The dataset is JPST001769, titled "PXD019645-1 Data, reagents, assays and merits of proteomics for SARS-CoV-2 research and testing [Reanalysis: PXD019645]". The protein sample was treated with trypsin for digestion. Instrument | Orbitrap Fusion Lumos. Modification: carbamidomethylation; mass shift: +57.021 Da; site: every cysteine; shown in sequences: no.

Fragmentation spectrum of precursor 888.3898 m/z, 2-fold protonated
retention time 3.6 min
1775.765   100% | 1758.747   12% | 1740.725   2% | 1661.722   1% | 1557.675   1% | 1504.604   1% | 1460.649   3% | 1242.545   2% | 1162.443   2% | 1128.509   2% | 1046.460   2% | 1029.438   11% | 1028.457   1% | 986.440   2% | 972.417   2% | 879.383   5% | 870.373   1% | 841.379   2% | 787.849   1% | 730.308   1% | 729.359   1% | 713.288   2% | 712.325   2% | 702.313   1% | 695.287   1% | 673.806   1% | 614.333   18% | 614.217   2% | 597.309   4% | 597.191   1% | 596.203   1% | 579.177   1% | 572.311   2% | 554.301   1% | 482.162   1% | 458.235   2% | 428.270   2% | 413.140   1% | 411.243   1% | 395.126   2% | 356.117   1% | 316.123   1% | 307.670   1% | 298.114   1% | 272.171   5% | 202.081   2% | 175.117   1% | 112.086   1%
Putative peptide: GGSNGGSNVGMEDGERPR
Conf.: 0.99
Lower-ranked matches: -
Chemical formula: C67H110N26O29S
Matched intensity: 85%
Cleavages seen: 11 of 17
Residues the ladder does not order: S7-V9, G10-E12, G14-E15
Annotated peaks: 175.117 = y1 +R; 272.171 = y2 +P; 428.270 = y3 +R; 614.333 = y5 +GE; 729.359 = y6 +D; 1046.460 = y9 +GME; 673.806 = y12 2+ +SNV; 702.313 = y13 2+ +G; 1460.649 = y14 +G; 787.849 = y15 2+ +N; 1661.722 = y16 +S; 202.081 = b3 +GGS; 316.123 = b4 +N; 730.308 = b9; 1162.443 = b13; 1504.604 = b16 +GER; 411.243 = y3-NH3; 597.309 = y5-NH3; 841.379 = y7-NH3; 972.417 = y8-NH3; 1028.457 = y9-H2O; 1029.438 = y9-NH3; 1128.509 = y10-NH3; 1242.545 = y11-NH3; 1557.675 = y15-NH3; 298.114 = b4-H2O; 356.117 = b5-NH3; 413.140 = b6-NH3; 614.217 = b8-NH3; 713.288 = b9-NH3; 879.383 = precursor-H2O 2+; 1775.765 = precursor; 112.086 = R-NH3 immonium